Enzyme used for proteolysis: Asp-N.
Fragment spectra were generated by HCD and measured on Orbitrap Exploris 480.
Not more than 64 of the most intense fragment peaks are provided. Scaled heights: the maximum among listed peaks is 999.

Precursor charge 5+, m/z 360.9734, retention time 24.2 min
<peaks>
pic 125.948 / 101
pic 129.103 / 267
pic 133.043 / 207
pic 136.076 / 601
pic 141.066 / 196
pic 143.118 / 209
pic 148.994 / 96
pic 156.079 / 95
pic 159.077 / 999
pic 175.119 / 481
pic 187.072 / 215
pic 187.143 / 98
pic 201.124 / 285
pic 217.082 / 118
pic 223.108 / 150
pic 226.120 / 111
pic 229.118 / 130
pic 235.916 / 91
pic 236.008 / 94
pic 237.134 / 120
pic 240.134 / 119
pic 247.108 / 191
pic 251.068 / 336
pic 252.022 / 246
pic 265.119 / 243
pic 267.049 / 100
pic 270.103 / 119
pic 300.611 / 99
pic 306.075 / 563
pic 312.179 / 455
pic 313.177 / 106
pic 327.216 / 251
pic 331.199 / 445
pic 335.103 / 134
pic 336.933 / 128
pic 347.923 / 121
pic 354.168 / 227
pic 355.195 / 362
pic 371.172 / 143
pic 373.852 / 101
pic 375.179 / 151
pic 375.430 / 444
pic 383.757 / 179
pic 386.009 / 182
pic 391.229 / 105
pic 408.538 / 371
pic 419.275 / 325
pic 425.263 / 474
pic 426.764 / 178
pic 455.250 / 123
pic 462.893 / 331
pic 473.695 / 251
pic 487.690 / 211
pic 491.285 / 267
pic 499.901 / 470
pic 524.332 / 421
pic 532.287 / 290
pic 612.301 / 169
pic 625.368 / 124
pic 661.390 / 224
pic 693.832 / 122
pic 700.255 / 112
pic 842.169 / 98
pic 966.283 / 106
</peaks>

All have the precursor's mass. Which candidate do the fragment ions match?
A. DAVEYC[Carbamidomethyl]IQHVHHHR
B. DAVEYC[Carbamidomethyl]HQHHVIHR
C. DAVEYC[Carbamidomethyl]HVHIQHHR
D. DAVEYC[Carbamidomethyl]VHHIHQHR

Candidate B: DAVEYC[Carbamidomethyl]HQHHVIHR. A count of matched b and y ions gives 9 for A, 13 for B, 9 for C and 9 for D.

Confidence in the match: 99%
Annotation: imm C(cam) = 133.04, imm Y = 136.08, a2 = 159.08, y1 = 175.12, b2 = 187.07, VE-CO internal = 201.12, VE internal = 229.12, HV internal = 237.13, y2 = 312.18, y5^2+ = 331.20, y8^3+ = 355.20, y9^3+ = 408.54, y3 = 425.26, y7-NH3^2+ = 455.25, y10^3+ = 462.89, y4 = 524.33, y8^2+ = 532.29, y9^2+ = 612.30, y5 = 661.39, y10^2+ = 693.83